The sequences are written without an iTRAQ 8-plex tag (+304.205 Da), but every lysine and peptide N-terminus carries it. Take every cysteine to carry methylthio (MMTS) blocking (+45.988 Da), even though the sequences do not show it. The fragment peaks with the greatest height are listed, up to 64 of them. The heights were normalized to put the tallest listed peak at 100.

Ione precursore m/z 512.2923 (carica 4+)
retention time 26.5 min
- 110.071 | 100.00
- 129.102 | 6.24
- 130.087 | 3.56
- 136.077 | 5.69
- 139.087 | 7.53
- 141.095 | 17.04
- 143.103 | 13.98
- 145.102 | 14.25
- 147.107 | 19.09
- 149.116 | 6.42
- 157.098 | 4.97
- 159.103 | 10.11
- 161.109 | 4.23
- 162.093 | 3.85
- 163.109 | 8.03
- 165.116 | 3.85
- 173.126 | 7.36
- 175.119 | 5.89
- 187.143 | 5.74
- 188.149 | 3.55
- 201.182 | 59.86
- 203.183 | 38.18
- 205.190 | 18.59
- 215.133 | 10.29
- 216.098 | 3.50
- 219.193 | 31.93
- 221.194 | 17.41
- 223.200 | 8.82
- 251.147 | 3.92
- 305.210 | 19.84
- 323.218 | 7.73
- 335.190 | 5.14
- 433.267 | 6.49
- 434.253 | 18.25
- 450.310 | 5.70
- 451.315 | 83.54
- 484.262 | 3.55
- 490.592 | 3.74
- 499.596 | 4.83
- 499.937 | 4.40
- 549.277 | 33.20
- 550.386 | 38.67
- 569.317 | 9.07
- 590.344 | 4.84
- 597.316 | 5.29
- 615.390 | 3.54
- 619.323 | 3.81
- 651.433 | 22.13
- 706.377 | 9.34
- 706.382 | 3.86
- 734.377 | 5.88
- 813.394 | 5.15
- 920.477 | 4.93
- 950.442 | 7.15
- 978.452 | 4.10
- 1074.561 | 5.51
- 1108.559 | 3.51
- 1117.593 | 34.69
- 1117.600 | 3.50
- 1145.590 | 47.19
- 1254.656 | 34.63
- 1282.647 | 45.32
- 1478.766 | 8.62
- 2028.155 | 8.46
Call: EDSQRPGAHLTVK (prob. 99%)
Modified residues: only the fixed ones; Elemental formula: C74[13C]14H148N26[15N]2O27; Theoretical neutral mass: 2045.1479 Da; Error: -3.8 ppm; Backbone bonds with an ion: 9 of 12; Neutral mass: 2045.140 Da
Fragment assignments: [(451.315, "y1"), (550.386, "y2"), (651.433, "y3"), (434.253, "b1"), (549.277, "b2"), (920.477, "b5"), (1074.561, "b7"), (1145.590, "b8"), (1282.647, "b9"), (499.596, "b11^3"), (1478.766, "b11-18"), (1117.593, "a8"), (216.098, "int SQ"), (110.071, "immonium H"), (305.210, "whole tag")]

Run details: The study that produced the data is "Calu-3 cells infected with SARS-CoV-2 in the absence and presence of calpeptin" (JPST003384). Sample: Homo sapiens. The study examines how the proteome of the human lung adenocarcinoma cell line Calu-3 changes on SARS-CoV-2 infection. Infection was done with and without calpeptin, a cysteine protease inhibitor that acts on the viral protease Mpro and on host cathepsin L and calpain. Each sample was fractionated, apparently by cation exchange, and the fractions were analysed by LC-MS/MS. Recorded for this sample: strain: Calu-3; material: cells. The peptides come from proteins digested with trypsin. Tandem mass spectra were obtained on TripleTOF 5600.